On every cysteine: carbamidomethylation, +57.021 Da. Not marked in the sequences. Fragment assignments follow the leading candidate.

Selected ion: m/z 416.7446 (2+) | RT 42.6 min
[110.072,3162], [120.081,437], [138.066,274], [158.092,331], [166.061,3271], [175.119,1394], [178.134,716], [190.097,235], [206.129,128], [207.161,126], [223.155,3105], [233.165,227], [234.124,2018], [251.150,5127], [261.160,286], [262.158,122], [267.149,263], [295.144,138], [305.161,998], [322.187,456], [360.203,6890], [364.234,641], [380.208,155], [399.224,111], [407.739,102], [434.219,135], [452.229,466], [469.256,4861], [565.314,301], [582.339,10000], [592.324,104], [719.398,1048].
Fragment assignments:
m/z 175.12: y(1)
m/z 322.19: y(2)
m/z 469.26: y(3)
m/z 582.34: y(4)
m/z 719.40: y(5)
m/z 360.20: y(5)++
m/z 251.15: b(2)
m/z 364.23: b(3)
m/z 158.09: y(1)-NH3
m/z 305.16: y(2)-NH3
m/z 452.23: y(3)-NH3
m/z 565.31: y(4)-NH3
m/z 223.16: a(2)
m/z 407.74: prec-H2O++
m/z 233.17: internal-IF-CO
m/z 261.16: internal-IF
m/z 267.15: internal-FF-CO
m/z 295.14: internal-FF
m/z 110.07: imm. H
m/z 120.08: imm. F
First choice: IHIFFR
Conf.: high, 99%
Alternative assignments: none in contention
Elemental formula: C42H61N11O7 | Mass error: -1.1 ppm | Taxon: Homo sapiens

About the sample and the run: Taxonomy: Homo sapiens. Proteins were subjected to digestion with trypsin. Acquired with HCD fragmentation.